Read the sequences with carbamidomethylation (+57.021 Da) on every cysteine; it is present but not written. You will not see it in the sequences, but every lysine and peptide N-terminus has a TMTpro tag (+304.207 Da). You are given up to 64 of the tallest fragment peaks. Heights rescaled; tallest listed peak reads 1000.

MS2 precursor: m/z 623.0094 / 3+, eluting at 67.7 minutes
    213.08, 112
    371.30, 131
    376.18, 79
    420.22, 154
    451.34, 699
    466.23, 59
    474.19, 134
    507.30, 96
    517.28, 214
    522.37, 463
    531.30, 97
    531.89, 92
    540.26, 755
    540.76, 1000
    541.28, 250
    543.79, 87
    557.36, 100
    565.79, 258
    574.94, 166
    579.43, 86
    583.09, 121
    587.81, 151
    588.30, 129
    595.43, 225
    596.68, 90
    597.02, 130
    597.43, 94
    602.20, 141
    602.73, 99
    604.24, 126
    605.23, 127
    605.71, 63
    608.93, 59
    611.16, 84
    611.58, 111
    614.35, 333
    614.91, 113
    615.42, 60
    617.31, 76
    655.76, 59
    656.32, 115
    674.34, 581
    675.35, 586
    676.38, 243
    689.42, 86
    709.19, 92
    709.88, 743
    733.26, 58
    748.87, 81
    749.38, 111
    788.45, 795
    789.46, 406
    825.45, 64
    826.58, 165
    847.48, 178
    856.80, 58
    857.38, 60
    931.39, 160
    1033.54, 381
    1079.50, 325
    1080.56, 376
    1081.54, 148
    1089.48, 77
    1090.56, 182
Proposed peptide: ELGAIPSSGHGWPVR
How sure: 99%
Modifications: only the fixed ones
Theoretical neutral mass: 1866.0073 Da
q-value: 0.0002
Protein match: SWIM-type domain-containing protein (KY5_4893c, A0A291QDX7)
Position in protein: 158-172
Protein's organism: Streptomyces formicae
What each peak is: 371.30 -> y3; 557.36 -> y4; 614.35 -> y5; 376.18 -> y6²⁺; 1079.50 -> y10; 540.76 -> y10²⁺; 597.02 -> y11²⁺; 604.24 -> b3; 675.35 -> b4; 788.45 -> b5; 656.32 -> b11²⁺; 749.38 -> b12²⁺; 733.26 -> y6-H2O; 617.31 -> precursor-H2O³⁺; 676.38 -> b4 isotope; 789.46 -> b5 isotope

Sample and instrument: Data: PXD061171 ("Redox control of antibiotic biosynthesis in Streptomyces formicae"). Taxonomy: Streptomyces formicae. Sample conditions: material: whole-cell biomass; medium: SFM agar; time: 5 days growth. For digestion, trypsin was used. MS/MS on Orbitrap Eclipse, fragmentation by CID. Low-resolution MS/MS; allow 0.5 m/z on fragment masses.